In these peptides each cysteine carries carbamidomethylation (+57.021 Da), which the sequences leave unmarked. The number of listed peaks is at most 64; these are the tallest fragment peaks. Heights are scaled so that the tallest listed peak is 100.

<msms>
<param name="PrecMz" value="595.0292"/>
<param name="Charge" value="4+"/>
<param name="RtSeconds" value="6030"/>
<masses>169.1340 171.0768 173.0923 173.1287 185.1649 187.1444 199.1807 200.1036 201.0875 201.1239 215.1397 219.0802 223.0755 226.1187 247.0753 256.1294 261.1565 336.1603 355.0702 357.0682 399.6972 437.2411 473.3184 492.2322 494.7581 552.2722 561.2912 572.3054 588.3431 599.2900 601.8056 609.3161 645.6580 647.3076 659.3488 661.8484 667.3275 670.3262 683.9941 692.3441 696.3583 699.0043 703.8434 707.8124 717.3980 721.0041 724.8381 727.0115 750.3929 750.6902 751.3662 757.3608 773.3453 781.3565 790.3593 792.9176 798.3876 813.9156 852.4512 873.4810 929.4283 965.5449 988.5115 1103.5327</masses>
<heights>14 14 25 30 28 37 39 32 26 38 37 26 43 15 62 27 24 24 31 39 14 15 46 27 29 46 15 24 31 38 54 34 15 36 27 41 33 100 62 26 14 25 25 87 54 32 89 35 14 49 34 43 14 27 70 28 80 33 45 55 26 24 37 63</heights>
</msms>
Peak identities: 399.6972 b7^2+; 437.2411 y8^2+; 473.3184 y4; 494.7581 y9^2+; 552.2722 y10^2+; 588.3431 y5; 599.2900 b5; 601.8056 y11^2+; 667.3275 y12^2+; 670.3262 b6; 717.3980 y6; 724.8381 y13^2+; 781.3565 b7-17; 790.3593 y14^2+; 798.3876 b7; 873.4810 y8; 929.4283 b8; 988.5115 y9; 1103.5327 y10
Peptide candidates:
- NQREAAQMDMVN[+0.9840]DGVEDLRGK: confident, 99%
Mods: deamidation on N12
Precursor error: +3.3 ppm
Matched intensity: 39%

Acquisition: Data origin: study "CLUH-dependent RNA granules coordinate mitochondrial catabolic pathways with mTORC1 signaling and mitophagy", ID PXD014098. Sample source (organism): Mus musculus. Sample details: material: primary hepatocytes; genotype: liver-specific Cluh knockout. The enzyme used for digestion was trypsin. These are HCD spectra acquired on Q Exactive.